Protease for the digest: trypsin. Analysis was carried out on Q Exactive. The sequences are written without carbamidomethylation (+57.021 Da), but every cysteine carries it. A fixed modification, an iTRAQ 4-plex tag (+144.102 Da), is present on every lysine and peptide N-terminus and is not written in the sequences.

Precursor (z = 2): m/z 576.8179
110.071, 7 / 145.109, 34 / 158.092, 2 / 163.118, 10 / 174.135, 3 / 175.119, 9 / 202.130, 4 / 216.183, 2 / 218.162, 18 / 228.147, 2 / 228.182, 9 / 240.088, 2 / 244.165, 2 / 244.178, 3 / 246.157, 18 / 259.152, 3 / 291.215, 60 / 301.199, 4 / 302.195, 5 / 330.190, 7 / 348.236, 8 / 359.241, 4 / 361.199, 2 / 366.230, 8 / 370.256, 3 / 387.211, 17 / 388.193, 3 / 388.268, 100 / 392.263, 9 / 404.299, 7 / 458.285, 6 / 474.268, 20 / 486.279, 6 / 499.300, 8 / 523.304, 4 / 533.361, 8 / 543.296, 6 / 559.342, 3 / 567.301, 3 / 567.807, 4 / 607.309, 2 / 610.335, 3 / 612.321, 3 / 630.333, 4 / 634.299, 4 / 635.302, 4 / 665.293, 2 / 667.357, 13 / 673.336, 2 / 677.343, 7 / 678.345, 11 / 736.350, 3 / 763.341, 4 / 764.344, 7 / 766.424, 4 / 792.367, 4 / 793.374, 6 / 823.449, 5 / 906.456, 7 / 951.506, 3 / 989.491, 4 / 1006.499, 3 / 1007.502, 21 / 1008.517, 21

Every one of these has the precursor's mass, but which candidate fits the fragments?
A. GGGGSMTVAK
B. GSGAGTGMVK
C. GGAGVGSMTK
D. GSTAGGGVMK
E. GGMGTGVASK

C.

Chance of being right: 99%
What each peak is:
m/z 291.22: y1
m/z 145.11: cleaved tag
m/z 387.21: b4
m/z 667.36: y5
m/z 392.26: y2
m/z 330.19: b3
m/z 458.29: a5
m/z 543.30: b6
m/z 486.28: b5
m/z 302.20: a3
m/z 823.45: y7
m/z 202.13: b1
m/z 523.30: y3
m/z 567.81: parent-H2O^2
m/z 630.33: b7
m/z 766.42: y6
m/z 610.34: y4
m/z 259.15: b2
m/z 174.14: a1
m/z 951.51: y9
m/z 612.32: b7-H2O